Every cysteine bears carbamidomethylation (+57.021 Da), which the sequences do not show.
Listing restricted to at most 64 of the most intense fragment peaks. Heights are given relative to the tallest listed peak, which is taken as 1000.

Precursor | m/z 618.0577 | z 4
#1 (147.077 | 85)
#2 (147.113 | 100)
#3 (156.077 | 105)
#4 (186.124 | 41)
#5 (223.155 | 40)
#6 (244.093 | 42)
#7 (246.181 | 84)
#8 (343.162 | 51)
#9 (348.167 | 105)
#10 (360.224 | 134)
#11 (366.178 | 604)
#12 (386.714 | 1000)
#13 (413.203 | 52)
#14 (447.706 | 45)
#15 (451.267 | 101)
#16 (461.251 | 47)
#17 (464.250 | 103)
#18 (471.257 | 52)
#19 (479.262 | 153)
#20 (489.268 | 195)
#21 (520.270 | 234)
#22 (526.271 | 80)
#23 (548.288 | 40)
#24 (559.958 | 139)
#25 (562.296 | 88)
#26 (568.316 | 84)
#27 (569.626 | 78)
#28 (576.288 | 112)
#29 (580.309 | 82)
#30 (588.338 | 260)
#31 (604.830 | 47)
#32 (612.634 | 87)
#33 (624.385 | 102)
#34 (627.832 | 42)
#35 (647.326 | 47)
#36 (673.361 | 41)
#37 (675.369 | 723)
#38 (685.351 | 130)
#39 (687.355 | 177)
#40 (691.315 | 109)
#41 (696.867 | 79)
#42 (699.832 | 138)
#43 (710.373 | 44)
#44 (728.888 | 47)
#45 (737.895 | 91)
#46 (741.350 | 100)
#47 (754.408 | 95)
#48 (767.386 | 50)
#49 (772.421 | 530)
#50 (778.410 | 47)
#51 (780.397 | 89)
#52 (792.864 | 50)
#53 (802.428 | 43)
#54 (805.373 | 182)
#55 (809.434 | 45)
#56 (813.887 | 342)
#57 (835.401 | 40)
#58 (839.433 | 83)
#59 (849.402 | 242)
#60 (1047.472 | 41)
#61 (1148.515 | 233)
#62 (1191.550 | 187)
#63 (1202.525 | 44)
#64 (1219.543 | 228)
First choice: LDHITNNQDFRGSAGAPSVENVK
Estimated confidence: very high
Alternative assignments: none
Precursor error: -1.1 ppm
Intensity explained: 60%
Bond coverage: 12 of 22
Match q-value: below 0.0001
Organism: Mus musculus
Precursor neutral mass: 2468.202 Da
Stretches of unproven order: L1-H3, N6-Q8, D9-G15
Annotation:
mz,ion
147.113,y1+
244.093,int QD
246.181,y2+
343.162,int VEN
348.167,b3-H2O+
360.224,y3+
366.178,b3+
386.714,y7++
413.203,int PSVE
451.267,a4+
461.251,b4-H2O+
471.257,y4-H2O+
479.262,b4+
489.268,y4+
562.296,b5-H2O+
580.309,b5+
588.338,y5+
627.832,y13-NH3++
675.369,y6+
754.408,y7-H2O+
767.386,y15++
772.421,y7+
805.373,b15-NH3++
813.887,b15++
849.402,b16++

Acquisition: Digestion enzyme: none used. Instrument used: Q Exactive.